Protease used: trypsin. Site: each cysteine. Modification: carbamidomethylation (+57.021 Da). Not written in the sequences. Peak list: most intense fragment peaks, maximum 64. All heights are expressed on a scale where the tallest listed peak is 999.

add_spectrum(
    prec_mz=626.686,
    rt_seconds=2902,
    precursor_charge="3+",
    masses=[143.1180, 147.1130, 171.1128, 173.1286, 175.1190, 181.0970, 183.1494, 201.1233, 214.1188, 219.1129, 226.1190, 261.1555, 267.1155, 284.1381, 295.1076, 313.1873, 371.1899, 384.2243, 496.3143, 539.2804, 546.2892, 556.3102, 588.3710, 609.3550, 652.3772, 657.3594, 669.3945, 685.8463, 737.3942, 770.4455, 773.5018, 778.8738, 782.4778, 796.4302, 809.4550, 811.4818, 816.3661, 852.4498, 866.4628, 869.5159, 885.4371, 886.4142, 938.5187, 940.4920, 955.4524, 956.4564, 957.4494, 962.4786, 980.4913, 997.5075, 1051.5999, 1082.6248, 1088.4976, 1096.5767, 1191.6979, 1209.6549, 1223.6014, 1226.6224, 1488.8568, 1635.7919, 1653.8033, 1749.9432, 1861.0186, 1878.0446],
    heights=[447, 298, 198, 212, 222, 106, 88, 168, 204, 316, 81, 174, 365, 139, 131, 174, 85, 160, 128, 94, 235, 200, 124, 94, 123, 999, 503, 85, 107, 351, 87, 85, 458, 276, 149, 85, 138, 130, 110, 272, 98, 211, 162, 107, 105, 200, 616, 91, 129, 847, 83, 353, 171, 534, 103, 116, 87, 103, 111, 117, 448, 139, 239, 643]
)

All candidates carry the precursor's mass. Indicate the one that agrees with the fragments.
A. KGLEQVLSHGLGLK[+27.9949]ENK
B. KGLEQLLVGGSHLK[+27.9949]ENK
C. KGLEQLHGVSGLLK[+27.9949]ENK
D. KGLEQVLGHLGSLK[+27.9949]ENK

B; KGLEQLLVGGSHLK[+27.9949]ENK. b and y ions matched: 8 for A, 15 for B, 10 for C and 8 for D.

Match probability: 90%
Identified fragments: 147.1130 y1, 214.1188 internal-VGG, 261.1555 y2, 371.1899 internal-LEQ, 539.2804 b5-NH3, 546.2892 y4, 556.3102 b5, 669.3945 b6, 782.4778 b7, 796.4302 y6, 809.4550 b15++, 940.4920 y8, 980.4913 y9-NH3, 997.5075 y9, 1082.6248 b11, 1096.5767 y10, 1209.6549 y11, 1488.8568 b14, 1749.9432 y16, 1878.0446 prec